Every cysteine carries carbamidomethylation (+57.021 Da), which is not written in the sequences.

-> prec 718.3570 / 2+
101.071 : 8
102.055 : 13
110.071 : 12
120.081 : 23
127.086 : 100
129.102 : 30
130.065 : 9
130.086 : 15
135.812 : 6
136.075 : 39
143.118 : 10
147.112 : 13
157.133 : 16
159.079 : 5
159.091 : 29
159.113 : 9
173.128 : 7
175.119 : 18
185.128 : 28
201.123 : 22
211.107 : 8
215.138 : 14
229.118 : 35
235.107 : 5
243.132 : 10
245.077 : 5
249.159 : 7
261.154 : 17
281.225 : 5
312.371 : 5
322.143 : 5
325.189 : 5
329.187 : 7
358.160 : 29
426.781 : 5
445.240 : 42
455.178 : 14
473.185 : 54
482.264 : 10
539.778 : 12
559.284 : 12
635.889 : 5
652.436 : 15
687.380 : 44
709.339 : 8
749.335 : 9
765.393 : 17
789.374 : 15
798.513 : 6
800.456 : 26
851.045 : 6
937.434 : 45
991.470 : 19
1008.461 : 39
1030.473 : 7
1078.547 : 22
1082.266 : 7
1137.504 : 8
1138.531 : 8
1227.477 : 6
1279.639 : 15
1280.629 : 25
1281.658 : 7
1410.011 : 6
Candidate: [Formyl]-SLEDYIKNPSNK - moderate / S[Formyl]LEDYIKNPSNK - very weak
From protein: Tetratricopeptide repeat-containing protein (SAMN05444388_1117, A0A1M5T6F1)
Residues: 325-336
Protein's organism: Flavobacterium johnsoniae
Measured neutral mass: 1434.699 Da
Ion assignments (first sequence): immonium E (102.055), y1-H2O (129.102), y1-NH3 (130.086), immonium Y (136.075), y1 (147.112), a2 (201.123), b2-H2O (211.107), LE-CO internal (215.138), b2 (229.118), LE internal (243.132), ED internal (245.077), y2 (261.154), b3 (358.160), y4 (445.240), b4-H2O (455.178), b4 (473.185), y8²⁺ (482.264), y9²⁺ (539.778), y5 (559.284), y6 (687.380), precursor-H2O²⁺ (709.339), b6 (749.335), y7 (800.456), b8 (991.470), y9 (1078.547)

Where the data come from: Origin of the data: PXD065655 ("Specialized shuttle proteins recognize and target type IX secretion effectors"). Sample from Flavobacterium johnsoniae. The sample: strain: CJ1827 (streptomycin-resistant derivative of ATCC 17061); material: cell lysate; medium: Casitone Yeast Extract (CYE); extract: anti-GFP co-immunoprecipitation after DSSO cross-linking. Proteins were subjected to digestion with trypsin. MS/MS acquired on Q Exactive Plus. Peaks come from MaxQuant's processed lists, in which most multiply charged fragments are given as 1+.